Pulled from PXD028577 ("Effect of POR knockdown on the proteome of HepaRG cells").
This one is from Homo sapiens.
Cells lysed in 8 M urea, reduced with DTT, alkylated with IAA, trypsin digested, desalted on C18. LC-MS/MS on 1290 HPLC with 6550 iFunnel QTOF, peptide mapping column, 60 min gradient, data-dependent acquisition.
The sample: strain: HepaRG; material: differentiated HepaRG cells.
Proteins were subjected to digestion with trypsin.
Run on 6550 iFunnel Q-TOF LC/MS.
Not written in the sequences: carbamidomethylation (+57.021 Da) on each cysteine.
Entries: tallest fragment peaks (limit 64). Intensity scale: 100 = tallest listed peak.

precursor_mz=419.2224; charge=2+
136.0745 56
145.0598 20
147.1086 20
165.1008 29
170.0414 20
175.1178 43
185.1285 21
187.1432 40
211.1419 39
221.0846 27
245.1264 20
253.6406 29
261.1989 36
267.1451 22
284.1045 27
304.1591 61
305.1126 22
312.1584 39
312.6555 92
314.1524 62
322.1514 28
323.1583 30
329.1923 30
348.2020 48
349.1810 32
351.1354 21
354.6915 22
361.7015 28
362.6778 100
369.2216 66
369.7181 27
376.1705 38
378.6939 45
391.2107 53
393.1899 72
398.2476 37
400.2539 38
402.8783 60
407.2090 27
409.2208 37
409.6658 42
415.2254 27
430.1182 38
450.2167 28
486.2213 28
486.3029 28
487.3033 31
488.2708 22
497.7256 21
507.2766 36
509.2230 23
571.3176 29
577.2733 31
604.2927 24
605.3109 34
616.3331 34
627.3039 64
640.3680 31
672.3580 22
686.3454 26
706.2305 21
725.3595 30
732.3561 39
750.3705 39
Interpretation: IPHPSMR (98%)
Cleavages seen: 5 of 6; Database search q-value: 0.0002; Taxon: Homo sapiens; Neutral mass: 836.430 Da
Assignments: 175.1178 (y1); 393.1899 (y3); 627.3039 (y5); 314.1524 (y5++); 362.6778 (y6++); 211.1419 (b2); 348.2020 (b3); 376.1705 (y3-NH3); 323.1583 (b6-H2O++); 322.1514 (HPS internal)